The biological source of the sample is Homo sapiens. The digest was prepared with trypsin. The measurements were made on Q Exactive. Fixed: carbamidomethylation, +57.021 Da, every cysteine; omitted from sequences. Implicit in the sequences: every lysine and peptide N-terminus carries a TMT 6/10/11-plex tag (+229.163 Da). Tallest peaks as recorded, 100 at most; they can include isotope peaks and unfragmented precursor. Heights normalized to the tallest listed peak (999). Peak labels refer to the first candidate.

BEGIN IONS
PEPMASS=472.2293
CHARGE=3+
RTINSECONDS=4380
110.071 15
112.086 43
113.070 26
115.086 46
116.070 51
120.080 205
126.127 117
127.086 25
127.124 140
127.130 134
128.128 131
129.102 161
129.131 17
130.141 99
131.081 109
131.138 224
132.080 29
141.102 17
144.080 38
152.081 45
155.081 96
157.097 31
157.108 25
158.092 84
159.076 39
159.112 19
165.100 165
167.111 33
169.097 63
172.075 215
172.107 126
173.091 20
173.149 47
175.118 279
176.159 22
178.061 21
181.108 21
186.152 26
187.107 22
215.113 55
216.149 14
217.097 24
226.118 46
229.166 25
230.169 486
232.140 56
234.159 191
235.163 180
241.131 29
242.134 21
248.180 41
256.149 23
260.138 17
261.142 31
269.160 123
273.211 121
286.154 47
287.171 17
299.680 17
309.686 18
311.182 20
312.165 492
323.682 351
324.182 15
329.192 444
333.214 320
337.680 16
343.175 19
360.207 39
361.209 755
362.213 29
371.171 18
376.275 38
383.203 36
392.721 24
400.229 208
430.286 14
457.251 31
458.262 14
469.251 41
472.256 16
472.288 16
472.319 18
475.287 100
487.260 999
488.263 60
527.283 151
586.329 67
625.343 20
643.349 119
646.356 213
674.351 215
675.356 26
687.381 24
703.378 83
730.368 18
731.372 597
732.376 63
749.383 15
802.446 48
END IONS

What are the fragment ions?
y(1) +R at 175.118 | y(2) +G at 232.140 | y(3) +P at 329.192 | y(3)^2 at 165.100 | y(4) +A at 400.229 | y(5) +S at 487.260 | y(6) +V at 586.329 | y(7) +G at 643.349 | b(1) +M at 361.209 | b(2) +P at 458.262 | y(1)-H2O at 157.108 | y(1)-NH3 at 158.092 | y(2)-NH3 at 215.113 | y(3)-H2O at 311.182 | y(3)-NH3 at 312.165 | y(4)-NH3 at 383.203 | y(5)-H2O at 469.251 | y(7)-H2O at 625.343 | b(3)-H3PO4 at 527.283 | b(4)-H3PO4 at 674.351 | b(5)-H3PO4 at 731.372 | a(1) at 333.214 | internal PG-CO at 127.086 | internal GV-CO at 129.102 | internal SA-CO at 131.081 | internal AP-CO at 141.102 | internal PG at 155.081 | internal GV at 157.097 | internal SA at 159.076 | internal VS-CO at 159.112 | internal AP at 169.097 | internal VS at 187.107 | internal APG at 226.118 | imm(R-NH3) at 112.086 | imm(F) at 120.080 | intact tag at 230.169 | reporter ion at 126.127 | reporter ion at 127.124 | reporter ion at 127.130 | reporter ion at 128.128 | reporter ion at 129.131 | reporter ion at 130.141 | reporter ion at 131.138 | b(1)+i at 362.213 | y(5)+i at 488.263 | b(4)-H3PO4+i at 675.356 | b(5)-H3PO4+i at 732.376

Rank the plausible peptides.
MPS(ph)FGVSAPGR
Probability: 99%
Could also be: -